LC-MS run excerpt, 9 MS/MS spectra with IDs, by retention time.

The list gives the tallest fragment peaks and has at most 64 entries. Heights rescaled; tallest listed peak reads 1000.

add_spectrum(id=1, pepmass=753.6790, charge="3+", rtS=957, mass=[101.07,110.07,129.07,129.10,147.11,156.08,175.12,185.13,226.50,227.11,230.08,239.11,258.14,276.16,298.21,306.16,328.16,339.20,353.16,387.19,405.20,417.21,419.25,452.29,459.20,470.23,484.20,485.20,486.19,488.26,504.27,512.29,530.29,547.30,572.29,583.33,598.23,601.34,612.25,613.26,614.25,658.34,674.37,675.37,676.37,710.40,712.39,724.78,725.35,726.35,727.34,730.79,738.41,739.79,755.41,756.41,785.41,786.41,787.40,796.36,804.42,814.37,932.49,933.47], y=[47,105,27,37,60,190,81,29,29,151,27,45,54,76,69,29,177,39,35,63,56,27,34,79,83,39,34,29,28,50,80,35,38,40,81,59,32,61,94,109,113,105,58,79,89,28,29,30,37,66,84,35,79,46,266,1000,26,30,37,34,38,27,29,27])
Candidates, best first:
1. HTNMQISTADNDEQGIVEEK | 99%
PTMs: none; Theoretical neutral mass: 2258.0121 Da; Mass error: +1.4 ppm; Matched intensity: 17%; Bonds covered: 8 of 19; Protein: Protein DIA2 (DIA2, Q08496); Stretches of unproven order: H1-T2, M4-Q5, I6-Q14, G15-I16
Fragment annotation: 101.07 is imm(Q) | 110.07 is imm(H) | 129.10 is y(1)-H2O | 147.11 is y(1) | 239.11 is b(2) | 258.14 is y(2)-H2O | 276.16 is y(2) | 353.16 is b(3) | 387.19 is y(3)-H2O | 405.20 is y(3) | 504.27 is y(4) | 612.25 is b(5) | 674.37 is y(6) | 785.41 is y(7)-NH3

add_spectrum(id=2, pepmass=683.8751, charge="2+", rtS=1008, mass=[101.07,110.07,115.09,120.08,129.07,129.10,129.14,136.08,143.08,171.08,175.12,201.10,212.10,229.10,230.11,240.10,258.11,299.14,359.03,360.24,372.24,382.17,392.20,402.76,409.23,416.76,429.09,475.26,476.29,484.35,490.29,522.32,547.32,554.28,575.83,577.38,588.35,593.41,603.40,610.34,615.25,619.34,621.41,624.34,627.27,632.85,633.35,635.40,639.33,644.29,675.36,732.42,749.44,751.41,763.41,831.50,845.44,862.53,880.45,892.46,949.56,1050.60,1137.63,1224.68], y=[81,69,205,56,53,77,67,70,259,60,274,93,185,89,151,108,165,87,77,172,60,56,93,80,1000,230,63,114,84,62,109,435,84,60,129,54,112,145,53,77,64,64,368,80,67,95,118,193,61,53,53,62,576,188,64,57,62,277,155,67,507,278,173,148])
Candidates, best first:
1. AASSTSLNILPHR | 99%
PTMs: none; Theoretical neutral mass: 1365.7365 Da; Mass error: -0.6 ppm; Matched intensity: 53%; Bonds covered: 10 of 12; Protein: DNA replication licensing factor MCM3 (MCM3, P24279); Stretches of unproven order: P11-H12
Fragment annotation: 110.07 is imm(H) | 115.09 is a(2) | 143.08 is b(2) | 175.12 is y(1) | 212.10 is b(3)-H2O | 230.11 is b(3) | 299.14 is b(4)-H2O | 392.20 is y(3)-NH3 | 409.23 is y(3) | 522.32 is y(4) | 635.40 is y(5) | 675.36 is parent-NH3(2+) | 732.42 is y(6)-NH3 | 749.44 is y(6) | 845.44 is b(9) | 862.53 is y(7) | 949.56 is y(8) | 1050.60 is y(9) | 1224.68 is y(11)

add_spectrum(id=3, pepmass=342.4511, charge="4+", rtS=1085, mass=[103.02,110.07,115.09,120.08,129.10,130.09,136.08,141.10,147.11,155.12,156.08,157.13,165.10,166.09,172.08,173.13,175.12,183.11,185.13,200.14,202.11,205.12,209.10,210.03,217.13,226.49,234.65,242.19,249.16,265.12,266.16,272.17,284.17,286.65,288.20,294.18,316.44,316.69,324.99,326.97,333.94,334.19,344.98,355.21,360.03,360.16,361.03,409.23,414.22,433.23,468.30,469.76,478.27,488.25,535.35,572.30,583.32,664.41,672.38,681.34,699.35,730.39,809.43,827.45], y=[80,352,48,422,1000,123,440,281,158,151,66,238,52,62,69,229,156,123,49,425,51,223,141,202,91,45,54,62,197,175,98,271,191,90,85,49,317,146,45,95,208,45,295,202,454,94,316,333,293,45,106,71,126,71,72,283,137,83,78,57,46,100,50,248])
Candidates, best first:
1. NIALKPFDIAHK | 99%
PTMs: none; Theoretical neutral mass: 1365.7769 Da; Mass error: -1.2 ppm; Matched intensity: 40%; Bonds covered: 8 of 11; Protein: Replication factor C subunit 1 (RFC1, P38630); Stretches of unproven order: N1-L4
Fragment annotation: 110.07 is imm(H) | 120.08 is imm(F) | 129.10 is y(1)-H2O | 130.09 is y(1)-NH3 | 147.11 is y(1) | 200.14 is a(2) | 234.65 is y(4)(2+) | 266.16 is y(2)-H2O | 284.17 is y(2) | 355.21 is y(3) | 360.16 is internal PFD | 414.22 is y(7)(2+) | 468.30 is y(4) | 469.76 is y(8)-NH3(2+) | 478.27 is y(8)(2+) | 488.25 is internal KPFD | 583.32 is y(5) | 681.34 is internal PFDIAH | 730.39 is y(6) | 809.43 is y(7)-H2O | 827.45 is y(7)

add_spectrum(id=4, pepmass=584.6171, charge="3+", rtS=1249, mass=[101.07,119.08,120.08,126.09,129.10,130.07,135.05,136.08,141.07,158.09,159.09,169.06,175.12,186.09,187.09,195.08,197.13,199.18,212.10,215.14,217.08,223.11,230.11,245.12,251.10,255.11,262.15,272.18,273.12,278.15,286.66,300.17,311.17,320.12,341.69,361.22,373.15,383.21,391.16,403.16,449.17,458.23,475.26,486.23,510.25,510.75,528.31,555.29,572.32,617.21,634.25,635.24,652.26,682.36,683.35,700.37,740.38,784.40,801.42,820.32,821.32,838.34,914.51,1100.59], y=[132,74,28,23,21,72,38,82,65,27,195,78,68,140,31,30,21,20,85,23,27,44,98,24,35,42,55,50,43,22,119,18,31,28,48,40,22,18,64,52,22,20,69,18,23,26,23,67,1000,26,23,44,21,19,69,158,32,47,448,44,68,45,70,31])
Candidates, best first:
1. ANSYSEWITQPNVSR | 99%
PTMs: none; Theoretical neutral mass: 1750.8275 Da; Mass error: +1.1 ppm; Matched intensity: 84%; Bonds covered: 11 of 14; Protein: DNA replication licensing factor MCM2 (MCM2, P29469); Stretches of unproven order: A1-N2, Y4-E6
Fragment annotation: 101.07 is imm(Q) | 136.08 is imm(Y) | 158.09 is a(2) | 159.09 is imm(W) | 169.06 is b(2)-NH3 | 175.12 is y(1) | 186.09 is b(2) | 197.13 is internal IT-H2O | 212.10 is internal PN | 215.14 is internal IT | 217.08 is internal SE | 223.11 is internal SY-CO | 230.11 is internal TQ | 245.12 is a(3) | 251.10 is internal SY | 255.11 is b(3)-H2O | 262.15 is y(2) | 272.18 is internal WI-CO | 273.12 is b(3) | 278.15 is y(5)-NH3(2+) | 286.66 is y(5)(2+) | 300.17 is internal WI | 311.17 is internal PNV | 341.69 is y(6)-H2O(2+) | 361.22 is y(3) | 403.16 is internal SEW | 458.23 is y(4)-NH3 | 475.26 is y(4) | 555.29 is y(5)-NH3 | 572.32 is y(5) | 634.25 is b(6)-H2O | 652.26 is b(6) | 682.36 is y(6)-H2O | 683.35 is y(6)-NH3 | 700.37 is y(6) | 784.40 is y(7)-NH3 | 801.42 is y(7) | 820.32 is b(7)-H2O | 821.32 is b(7)-NH3 | 838.34 is b(7) | 914.51 is y(8) | 1100.59 is y(9)

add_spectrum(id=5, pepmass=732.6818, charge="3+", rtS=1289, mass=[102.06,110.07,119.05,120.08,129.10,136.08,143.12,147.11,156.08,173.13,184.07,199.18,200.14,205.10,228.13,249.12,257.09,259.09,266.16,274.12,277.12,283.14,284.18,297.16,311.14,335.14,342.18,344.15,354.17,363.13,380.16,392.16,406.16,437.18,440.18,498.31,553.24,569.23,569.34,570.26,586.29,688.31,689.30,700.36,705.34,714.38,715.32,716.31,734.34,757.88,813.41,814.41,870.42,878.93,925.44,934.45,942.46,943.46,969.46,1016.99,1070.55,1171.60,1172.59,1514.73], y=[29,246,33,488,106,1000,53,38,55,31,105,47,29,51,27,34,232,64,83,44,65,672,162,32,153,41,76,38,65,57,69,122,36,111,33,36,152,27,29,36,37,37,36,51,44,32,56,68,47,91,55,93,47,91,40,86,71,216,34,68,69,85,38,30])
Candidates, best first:
1. YFEEIDDLTKEDEATIHK | 99%
PTMs: none; Theoretical neutral mass: 2195.0270 Da; Mass error: -1.6 ppm; Matched intensity: 68%; Bonds covered: 13 of 17; Protein: DNA topoisomerase 1 (TOP1, P04786); Stretches of unproven order: D7-L8, D12-E13, T15-H17
Fragment annotation: 102.06 is imm(E) | 110.07 is imm(H) | 120.08 is imm(F) | 129.10 is y(1)-H2O | 136.08 is imm(Y) | 147.11 is y(1) | 249.12 is internal FE-CO | 259.09 is internal EE | 266.16 is y(2)-H2O | 277.12 is internal FE | 283.14 is a(2) | 311.14 is b(2) | 344.15 is internal IDD | 406.16 is internal FEE | 440.18 is b(3) | 498.31 is y(4) | 569.23 is b(4) | 569.34 is y(5) | 586.29 is y(10)(2+) | 700.36 is y(12)(2+) | 757.88 is y(13)(2+) | 813.41 is y(7) | 814.41 is y(14)(2+) | 870.42 is y(15)-NH3(2+) | 878.93 is y(15)(2+) | 925.44 is y(8)-NH3 | 934.45 is y(16)-H2O(2+) | 942.46 is y(8) | 943.46 is y(16)(2+) | 1016.99 is y(17)(2+) | 1070.55 is y(9) | 1171.60 is y(10) | 1514.73 is y(13)

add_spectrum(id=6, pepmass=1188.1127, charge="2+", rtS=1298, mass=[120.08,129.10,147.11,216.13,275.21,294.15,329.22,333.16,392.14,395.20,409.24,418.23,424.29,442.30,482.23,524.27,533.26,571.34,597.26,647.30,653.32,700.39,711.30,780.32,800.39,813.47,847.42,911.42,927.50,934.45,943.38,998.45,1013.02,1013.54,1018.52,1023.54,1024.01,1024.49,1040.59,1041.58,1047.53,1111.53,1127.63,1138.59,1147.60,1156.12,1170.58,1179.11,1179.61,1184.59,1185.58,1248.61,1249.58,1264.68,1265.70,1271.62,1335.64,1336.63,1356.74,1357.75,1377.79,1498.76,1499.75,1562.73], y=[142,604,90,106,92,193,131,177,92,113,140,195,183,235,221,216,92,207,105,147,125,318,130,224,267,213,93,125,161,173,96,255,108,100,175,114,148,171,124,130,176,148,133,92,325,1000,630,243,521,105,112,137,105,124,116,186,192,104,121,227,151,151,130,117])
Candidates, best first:
1. LSKLEEINLSHLSSLNDSTM[+15.9949]K | 99%
PTMs: oxidation on M20; Theoretical neutral mass: 2374.2050 Da; Mass error: +2.5 ppm; Matched intensity: 63%; Bonds covered: 17 of 20; Protein: Protein DIA2 (DIA2, Q08496); Stretches of unproven order: L1-K3, S14-L15
Fragment annotation: 129.10 is y(1)-H2O | 147.11 is y(1) | 294.15 is y(2) | 329.22 is b(3) | 395.20 is y(3) | 418.23 is y(4)-CH4SO | 424.29 is b(4)-H2O | 442.30 is b(4) | 482.23 is y(4) | 533.26 is y(5)-CH4SO | 571.34 is b(5) | 597.26 is y(5) | 647.30 is y(6)-CH4SO | 700.39 is b(6) | 711.30 is y(6) | 813.47 is b(7) | 847.42 is y(8)-CH4SO | 911.42 is y(8) | 927.50 is b(8) | 934.45 is y(9)-CH4SO | 998.45 is y(9) | 1024.01 is y(18)(2+) | 1040.59 is b(9) | 1047.53 is y(10)-CH4SO | 1111.53 is y(10) | 1127.63 is b(10) | 1156.12 is parent-CH4SO(2+) | 1179.11 is parent-H2O(2+) | 1179.61 is parent-NH3(2+) | 1184.59 is y(11)-CH4SO | 1185.58 is y(11)-CH4SO 13C | 1248.61 is y(11) | 1264.68 is b(11) | 1271.62 is y(12)-CH4SO | 1335.64 is y(12) | 1377.79 is b(12) | 1562.73 is y(14)

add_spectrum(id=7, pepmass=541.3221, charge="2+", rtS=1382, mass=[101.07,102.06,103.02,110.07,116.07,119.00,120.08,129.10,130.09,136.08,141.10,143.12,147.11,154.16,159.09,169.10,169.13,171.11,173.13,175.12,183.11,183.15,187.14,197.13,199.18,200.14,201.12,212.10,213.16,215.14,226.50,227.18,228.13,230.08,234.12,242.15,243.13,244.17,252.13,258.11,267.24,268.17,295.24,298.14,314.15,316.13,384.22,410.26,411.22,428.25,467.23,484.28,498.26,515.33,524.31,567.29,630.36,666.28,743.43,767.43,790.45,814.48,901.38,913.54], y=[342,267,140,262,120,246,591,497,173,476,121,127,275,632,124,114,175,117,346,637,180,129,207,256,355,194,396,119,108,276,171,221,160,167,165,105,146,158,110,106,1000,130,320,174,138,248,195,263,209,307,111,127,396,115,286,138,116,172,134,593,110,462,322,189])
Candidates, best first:
1. APVALDNILR | 90%
PTMs: none; Theoretical neutral mass: 1080.6291 Da; Mass error: +0.5 ppm; Matched intensity: 13%; Bonds covered: 6 of 9; Protein: Transcriptional regulatory protein EDS1 (EDS1, P38073); Stretches of unproven order: A1-P2, N7-L9
Fragment annotation: 141.10 is a(2) | 169.10 is b(2) | 175.12 is y(1) | 268.17 is b(3) | 515.33 is y(4) | 630.36 is y(5) | 743.43 is y(6) | 814.48 is y(7) | 913.54 is y(8)

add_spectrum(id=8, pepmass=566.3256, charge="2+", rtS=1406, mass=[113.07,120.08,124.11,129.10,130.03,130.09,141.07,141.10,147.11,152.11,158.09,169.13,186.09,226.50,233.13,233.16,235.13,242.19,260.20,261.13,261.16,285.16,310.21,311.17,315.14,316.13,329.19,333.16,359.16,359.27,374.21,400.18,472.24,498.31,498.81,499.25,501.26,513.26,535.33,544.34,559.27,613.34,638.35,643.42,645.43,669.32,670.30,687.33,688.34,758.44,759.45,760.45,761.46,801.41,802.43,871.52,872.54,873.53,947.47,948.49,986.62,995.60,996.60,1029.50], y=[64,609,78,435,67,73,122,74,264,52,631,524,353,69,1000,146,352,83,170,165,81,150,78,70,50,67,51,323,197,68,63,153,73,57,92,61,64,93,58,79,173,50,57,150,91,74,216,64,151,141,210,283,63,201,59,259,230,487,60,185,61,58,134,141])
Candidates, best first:
1. M[+15.9949]ILDVNAVLK | 99%
PTMs: oxidation on M1; Theoretical neutral mass: 1130.6369 Da; Mass error: -0.3 ppm; Matched intensity: 31%; Bonds covered: 7 of 9; Protein: Protein DIA2 (DIA2, Q08496); Stretches of unproven order: M1-I2, N6-A7
Fragment annotation: 129.10 is y(1)-H2O | 130.09 is y(1)-NH3 | 147.11 is y(1) | 233.13 is a(2) | 242.19 is y(2)-H2O | 260.20 is y(2) | 261.13 is b(2) | 285.16 is internal VNA | 310.21 is b(3)-CH4SO | 359.27 is y(3) | 374.21 is b(3) | 400.18 is internal DVNA | 544.34 is y(5) | 638.35 is b(6)-CH4SO | 643.42 is y(6) | 758.44 is y(7) | 871.52 is y(8)

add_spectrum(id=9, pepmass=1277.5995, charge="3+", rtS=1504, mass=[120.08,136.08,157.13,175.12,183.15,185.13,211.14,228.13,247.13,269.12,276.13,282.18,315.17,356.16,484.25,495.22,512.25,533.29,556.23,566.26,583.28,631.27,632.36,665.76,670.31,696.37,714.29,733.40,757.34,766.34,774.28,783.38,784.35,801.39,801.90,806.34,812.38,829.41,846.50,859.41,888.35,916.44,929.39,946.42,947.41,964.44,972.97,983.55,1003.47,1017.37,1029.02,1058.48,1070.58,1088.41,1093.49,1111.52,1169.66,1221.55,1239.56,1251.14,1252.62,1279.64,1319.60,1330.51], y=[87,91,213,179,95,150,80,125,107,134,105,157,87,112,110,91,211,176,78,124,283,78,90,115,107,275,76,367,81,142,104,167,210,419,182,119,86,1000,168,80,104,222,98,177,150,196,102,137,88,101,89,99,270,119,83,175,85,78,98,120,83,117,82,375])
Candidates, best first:
1. FQMDHDNEAGGQPLAYLNIDGC[+57.0215]SQVSHITVNMIR | 99%
PTMs: carbamidomethylation on C22; Theoretical neutral mass: 3829.7611 Da; Mass error: +4.1 ppm; Matched intensity: 35%; Bonds covered: 16 of 33; Protein: Protein DIA2 (DIA2, Q08496); Stretches of unproven order: F1-Q2, M3-D6, N7-E8, G10-Q12, L14-A15, L17-D20, G21-Q24, H27-I28, N31-I33
Fragment annotation: 120.08 is imm(F) | 136.08 is imm(Y) | 175.12 is y(1) | 276.13 is b(2) | 282.18 is internal PLA | 315.17 is internal SQV | 533.29 is y(4) | 632.36 is y(5) | 665.76 is b(12)(2+) | 714.29 is b(13)(2+) | 733.40 is y(6) | 774.28 is b(6) | 801.39 is y(14)(2+) | 806.34 is b(15)(2+) | 983.55 is y(8) | 1017.37 is b(8) | 1029.02 is y(18)(2+) | 1070.58 is y(9) | 1088.41 is b(9) | 1169.66 is y(10) | 1251.14 is y(22)(2+) | 1330.51 is b(12)

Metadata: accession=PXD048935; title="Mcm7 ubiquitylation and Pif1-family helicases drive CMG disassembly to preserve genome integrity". Source species: Saccharomyces cerevisiae. The study asks which proteins partner with the F-box protein Dia2 of the SCF-Dia2 ubiquitin ligase in budding yeast, and which partners depend on the Dia2 TPR domain. Protein A-tagged Dia2 or Dia2∆TPR was immunoprecipitated from S-phase cell extracts. Controls were TAP tag alone and TAP-tagged Sld5 of the CMG helicase. Experimental condition: strain: W303 background; material: cell extract immunoprecipitate; time: mid S-phase; extract: IgG immunoprecipitation, gel lane cut into 40 slices. Peptides were produced with trypsin as the protease. Measured on Orbitrap Exploris 480.